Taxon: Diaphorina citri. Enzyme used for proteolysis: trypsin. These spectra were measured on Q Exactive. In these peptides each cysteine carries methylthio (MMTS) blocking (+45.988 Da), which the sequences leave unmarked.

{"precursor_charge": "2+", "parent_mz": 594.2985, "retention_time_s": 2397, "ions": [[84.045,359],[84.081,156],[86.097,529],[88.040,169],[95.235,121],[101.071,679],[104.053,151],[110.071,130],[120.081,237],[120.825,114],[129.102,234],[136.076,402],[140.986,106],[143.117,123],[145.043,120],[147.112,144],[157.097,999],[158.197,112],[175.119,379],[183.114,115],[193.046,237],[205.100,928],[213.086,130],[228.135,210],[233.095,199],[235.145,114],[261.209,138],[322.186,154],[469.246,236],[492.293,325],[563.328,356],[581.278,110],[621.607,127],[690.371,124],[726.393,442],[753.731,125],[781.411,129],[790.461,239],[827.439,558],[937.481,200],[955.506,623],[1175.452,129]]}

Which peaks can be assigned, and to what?
175.12 y1, 322.19 y2, 492.29 y4, 563.33 y5, 726.39 y6, 827.44 y7, 955.51 y8, 233.10 b2, 937.48 y8-H2O, 469.25 y8-H2O++, 205.10 a2, 84.05 Imm-Q-NH3, 101.07 Imm-Q, 104.05 Imm-M, 120.08 Imm-F, 136.08 Imm-Y

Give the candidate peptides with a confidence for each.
{"TMQTYAAVFR": "99%"}